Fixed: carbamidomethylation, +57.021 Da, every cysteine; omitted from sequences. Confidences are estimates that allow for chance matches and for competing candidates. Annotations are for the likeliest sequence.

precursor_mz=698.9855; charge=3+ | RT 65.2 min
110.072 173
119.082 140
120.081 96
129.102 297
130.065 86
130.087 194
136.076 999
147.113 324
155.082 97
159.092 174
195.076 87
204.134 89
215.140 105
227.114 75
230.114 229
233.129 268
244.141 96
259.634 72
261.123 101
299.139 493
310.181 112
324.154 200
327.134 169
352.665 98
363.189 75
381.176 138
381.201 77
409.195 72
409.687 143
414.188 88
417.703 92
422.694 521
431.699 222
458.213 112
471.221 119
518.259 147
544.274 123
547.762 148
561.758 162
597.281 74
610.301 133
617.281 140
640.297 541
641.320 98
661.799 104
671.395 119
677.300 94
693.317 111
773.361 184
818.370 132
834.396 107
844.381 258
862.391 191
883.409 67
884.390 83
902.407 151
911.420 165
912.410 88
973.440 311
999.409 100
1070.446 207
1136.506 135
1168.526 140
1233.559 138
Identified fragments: imm(H) at 110.072, y1-H2O at 129.102, y1-NH3 at 130.087, imm(Y) at 136.076, y1 at 147.113, imm(W) at 159.092, b2-NH3 at 227.114, int(PY-CO) at 233.129, b2 at 244.141, b4++ at 259.634, int(PY) at 261.123, b5++ at 324.154, b6++ at 352.665, b3-H2O at 363.189, b7++ at 381.176, b3 at 381.201, b8-H2O++ at 422.694, b8++ at 431.699, b9-H2O++ at 471.221, b4 at 518.259, b10++ at 561.758, b11++ at 597.281, y5 at 610.301, y10++ at 617.281, b12++ at 661.799, precursor-NH3+++ at 693.317, y6 at 773.361, a8 at 834.396, b8-H2O at 844.381, b8 at 862.391, y7-H2O at 884.390, y7 at 902.407, y8 at 973.440, y9 at 1136.506, y10 at 1233.559
Candidate sequences:
#1 SRHHEGGTPYAEYGGWYK, 0.99
PTMs: none | Elemental formula: C95H127N27O28 | Backbone bonds with an ion: 13 of 17 | Source protein: Kinesin light chain 4 (KLC4, Q9NSK0) | Position in protein: 437-454 | Protein's organism: Homo sapiens | Observed mass: 2093.935 Da

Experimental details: Taxon: Homo sapiens. Cleavage enzyme: trypsin. Fragmentation was carried out by HCD.